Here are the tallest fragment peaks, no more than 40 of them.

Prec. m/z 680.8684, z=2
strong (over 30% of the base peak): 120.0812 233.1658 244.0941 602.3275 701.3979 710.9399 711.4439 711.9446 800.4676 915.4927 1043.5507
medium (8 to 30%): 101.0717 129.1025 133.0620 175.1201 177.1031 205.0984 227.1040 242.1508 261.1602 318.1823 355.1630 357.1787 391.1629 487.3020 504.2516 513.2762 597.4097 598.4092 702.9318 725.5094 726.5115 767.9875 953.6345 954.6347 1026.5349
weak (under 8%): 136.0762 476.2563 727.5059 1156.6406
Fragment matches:
175.1201,y1 +R
487.3020,y4 +AQI
602.3275,y5 +D
701.3979,y6 +V
800.4676,y7 +V
915.4927,y8 +D
1043.5507,y9 +Q
1156.6406,y10 +L
205.0984,b2 +GF
318.1823,b3 +L
1026.5349,y9-NH3
513.2762,y9-H2O(2+)
177.1031,a2
233.1658,internal-FL-CO
242.1508,internal-LQ
244.0941,internal-QD
261.1602,internal-FL
357.1787,internal-LQD
504.2516,internal-FLQD
101.0717,Q immonium
120.0812,F immonium
Putative peptide: GFLQDVVDAQIR, 99%
PTMs: none | Precursor error: +5.6 ppm | Bonds covered: 8 of 11 | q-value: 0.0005 | Observed mass: 1359.722 Da

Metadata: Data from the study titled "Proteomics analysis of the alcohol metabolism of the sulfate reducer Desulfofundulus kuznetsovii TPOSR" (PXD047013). The biological source of the sample is Desulfofundulus sp. TPOSR. Enzyme used for proteolysis: trypsin. Mass spectrometer Orbitrap Exploris 480, fragmentation HCD.